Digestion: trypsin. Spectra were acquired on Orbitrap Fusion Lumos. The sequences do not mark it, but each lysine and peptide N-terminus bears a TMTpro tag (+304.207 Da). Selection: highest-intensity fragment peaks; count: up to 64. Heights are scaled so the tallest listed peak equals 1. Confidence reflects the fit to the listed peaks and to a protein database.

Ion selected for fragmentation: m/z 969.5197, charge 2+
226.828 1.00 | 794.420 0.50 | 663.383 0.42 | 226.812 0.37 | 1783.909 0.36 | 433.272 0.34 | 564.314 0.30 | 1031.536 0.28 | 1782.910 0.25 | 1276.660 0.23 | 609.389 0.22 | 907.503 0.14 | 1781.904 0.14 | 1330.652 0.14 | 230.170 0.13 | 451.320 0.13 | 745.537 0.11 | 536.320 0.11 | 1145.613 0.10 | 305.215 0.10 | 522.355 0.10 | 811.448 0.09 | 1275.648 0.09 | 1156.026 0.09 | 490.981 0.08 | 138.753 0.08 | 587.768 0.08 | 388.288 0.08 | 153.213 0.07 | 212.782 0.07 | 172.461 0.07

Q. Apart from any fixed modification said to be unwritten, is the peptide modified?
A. None.

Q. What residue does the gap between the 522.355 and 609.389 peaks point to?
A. The step is 87.034; serine (S) has residue mass 87.032 and matches it.

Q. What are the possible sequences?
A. QMVMIGYSDSAK, probability 0.99

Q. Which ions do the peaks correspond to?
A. intact tag at 305.215; b1 at 433.272; y1 at 451.320; y2 at 522.355; a2 at 536.320; b2 at 564.314; y3 at 609.389; b3 at 663.383; b4 at 794.420; y5 at 811.448; b5 at 907.503; y7 at 1031.536; y9 at 1275.648

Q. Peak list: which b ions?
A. b1, b2, b3, b4 and b5.

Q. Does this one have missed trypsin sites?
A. There are none.

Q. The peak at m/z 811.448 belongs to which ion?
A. The m/z 811.448 peak is y5, meaning the last 5 residues (SDSAK), charge 1+.